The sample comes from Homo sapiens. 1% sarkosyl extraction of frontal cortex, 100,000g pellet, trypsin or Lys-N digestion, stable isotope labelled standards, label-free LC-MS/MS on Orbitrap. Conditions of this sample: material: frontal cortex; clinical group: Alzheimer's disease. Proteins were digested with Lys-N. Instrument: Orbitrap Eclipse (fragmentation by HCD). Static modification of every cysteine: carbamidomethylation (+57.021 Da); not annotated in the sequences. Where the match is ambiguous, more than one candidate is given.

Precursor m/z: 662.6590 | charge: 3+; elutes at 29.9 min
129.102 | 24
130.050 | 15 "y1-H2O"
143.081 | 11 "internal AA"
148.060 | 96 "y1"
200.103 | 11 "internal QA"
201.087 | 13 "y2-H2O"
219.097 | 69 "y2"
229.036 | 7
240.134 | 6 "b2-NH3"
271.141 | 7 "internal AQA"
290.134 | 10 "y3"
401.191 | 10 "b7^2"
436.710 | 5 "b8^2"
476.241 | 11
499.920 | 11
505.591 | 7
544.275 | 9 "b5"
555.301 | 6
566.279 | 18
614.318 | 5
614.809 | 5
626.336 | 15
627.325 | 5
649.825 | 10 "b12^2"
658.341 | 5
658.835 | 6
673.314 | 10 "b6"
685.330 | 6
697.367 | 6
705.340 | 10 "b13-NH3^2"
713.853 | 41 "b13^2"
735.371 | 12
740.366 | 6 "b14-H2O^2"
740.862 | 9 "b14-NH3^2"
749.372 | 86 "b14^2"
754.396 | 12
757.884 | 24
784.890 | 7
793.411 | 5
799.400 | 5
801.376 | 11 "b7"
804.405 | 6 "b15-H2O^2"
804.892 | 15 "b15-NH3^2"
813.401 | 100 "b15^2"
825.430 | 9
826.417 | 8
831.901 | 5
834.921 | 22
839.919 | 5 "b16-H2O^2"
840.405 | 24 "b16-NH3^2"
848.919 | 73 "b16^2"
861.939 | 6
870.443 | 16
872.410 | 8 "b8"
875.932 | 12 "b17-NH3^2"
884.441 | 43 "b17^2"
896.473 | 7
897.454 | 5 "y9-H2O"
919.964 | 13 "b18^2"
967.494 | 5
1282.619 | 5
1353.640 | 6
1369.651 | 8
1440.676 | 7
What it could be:
1) KQSAEEQAQARAQAQAAAE - 0.99
Modified residues: none; Molecular formula: C79H132N28O32; Precursor mass error: -0.5 ppm; Intensity explained: 71%; Bond coverage: 11 of 18; Protein: Plectin (PLEC, Q15149); Position in protein: 2255-2273; Taxon: Homo sapiens; Precursor neutral mass: 1984.955 Da; Order not fixed by the main ion series: K1-E5, Q9-A12